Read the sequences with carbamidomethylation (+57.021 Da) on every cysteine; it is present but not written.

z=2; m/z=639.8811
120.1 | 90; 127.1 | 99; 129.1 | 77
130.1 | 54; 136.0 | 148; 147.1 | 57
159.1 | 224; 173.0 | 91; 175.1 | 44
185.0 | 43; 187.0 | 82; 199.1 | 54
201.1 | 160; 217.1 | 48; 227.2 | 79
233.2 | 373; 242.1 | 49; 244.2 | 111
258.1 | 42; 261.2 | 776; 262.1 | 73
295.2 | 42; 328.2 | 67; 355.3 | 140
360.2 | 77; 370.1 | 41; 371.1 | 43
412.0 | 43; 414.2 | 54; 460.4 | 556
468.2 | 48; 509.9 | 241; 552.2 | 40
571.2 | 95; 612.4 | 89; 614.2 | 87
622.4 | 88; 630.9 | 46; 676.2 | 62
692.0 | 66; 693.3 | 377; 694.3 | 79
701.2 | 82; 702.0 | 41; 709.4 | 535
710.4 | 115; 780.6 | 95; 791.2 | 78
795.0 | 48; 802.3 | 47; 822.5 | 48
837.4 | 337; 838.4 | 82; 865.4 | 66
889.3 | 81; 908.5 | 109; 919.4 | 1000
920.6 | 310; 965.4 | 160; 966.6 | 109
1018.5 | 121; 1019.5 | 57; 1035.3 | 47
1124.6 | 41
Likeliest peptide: LFVPEPRPVPK, probability 99%
Formula: C62H99N15O14 | Theoretical neutral mass: 1277.7496 Da | Error: -1.5 ppm | Explained intensity: 52% | Bonds covered: 5 of 10 | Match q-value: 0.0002 | Source protein: Ral GTPase-activating protein subunit beta (RALGAPB, Q86X10) | Organism: Homo sapiens | Precursor neutral mass: 1277.748 Da
Peaks accounted for:
- 120.1: immonium F
- 129.1: y1-H2O
- 147.1: y1
- 227.2: y2-NH3
- 233.2: a2
- 244.2: y2
- 261.2: b2
- 360.2: b3
- 460.4: y8++
- 509.9: y9++
- 630.9: precursor-H2O++
- 676.2: y6-NH3
- 693.3: y6
- 694.3: y6 M+1
- 908.5: a8
- 919.4: y8
- 920.6: y8 M+1
- 1018.5: y9 or b9-NH3
- 1035.3: b9

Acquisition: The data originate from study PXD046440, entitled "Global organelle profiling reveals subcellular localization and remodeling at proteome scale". The study covers Homo sapiens and Human coronavirus OC43. Conditions of this sample: strain: HEK293; material: cells. Peptides were produced with trypsin as the protease. The measurements used Orbitrap Fusion Lumos as the mass spectrometer and HCD for fragmentation. Fragment m/z values are accurate only to about 0.5.